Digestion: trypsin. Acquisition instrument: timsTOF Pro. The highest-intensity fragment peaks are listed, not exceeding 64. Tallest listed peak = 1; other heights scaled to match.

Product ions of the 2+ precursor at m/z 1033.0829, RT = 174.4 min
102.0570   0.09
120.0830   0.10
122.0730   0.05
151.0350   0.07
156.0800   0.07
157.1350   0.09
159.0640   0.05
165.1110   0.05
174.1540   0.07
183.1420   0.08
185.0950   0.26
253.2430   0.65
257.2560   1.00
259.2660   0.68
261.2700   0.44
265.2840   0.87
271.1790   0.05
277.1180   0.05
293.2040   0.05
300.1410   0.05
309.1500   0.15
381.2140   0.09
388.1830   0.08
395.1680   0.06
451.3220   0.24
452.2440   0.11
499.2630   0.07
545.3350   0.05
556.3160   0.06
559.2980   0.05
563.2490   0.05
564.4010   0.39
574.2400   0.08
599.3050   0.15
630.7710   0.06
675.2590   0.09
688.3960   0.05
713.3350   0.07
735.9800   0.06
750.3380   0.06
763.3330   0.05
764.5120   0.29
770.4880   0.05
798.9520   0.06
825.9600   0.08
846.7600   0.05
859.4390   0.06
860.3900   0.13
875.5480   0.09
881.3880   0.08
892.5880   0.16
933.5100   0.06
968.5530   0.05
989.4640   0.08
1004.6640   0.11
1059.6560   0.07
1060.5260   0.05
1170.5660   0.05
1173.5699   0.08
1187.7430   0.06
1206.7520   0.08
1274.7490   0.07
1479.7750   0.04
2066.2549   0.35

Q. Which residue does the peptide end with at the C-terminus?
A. K, lysine.

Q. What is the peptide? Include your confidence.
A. [+42.0106]-AALTAENFEALQSLLK[+304.2071]
P(correct): 0.99

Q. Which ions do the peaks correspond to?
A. 120.0830 (imm F), 185.0950 (b2), 381.2140 (b4-H2O), 451.3220 (y1), 452.2440 (b5-H2O), 564.4010 (y2), 599.3050 (b6), 713.3350 (b7), 764.5120 (y4), 875.5480 (y5-NH3), 892.5880 (y5), 989.4640 (b9), 1059.6560 (y7-NH3), 1173.5699 (b11), 1187.7430 (y8-H2O)

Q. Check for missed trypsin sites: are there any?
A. There are none.

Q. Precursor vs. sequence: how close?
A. The m/z calculates to 1033.0787, so the error is +4.1 ppm.

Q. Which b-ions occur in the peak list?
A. b2, b6, b7, b9 and b11.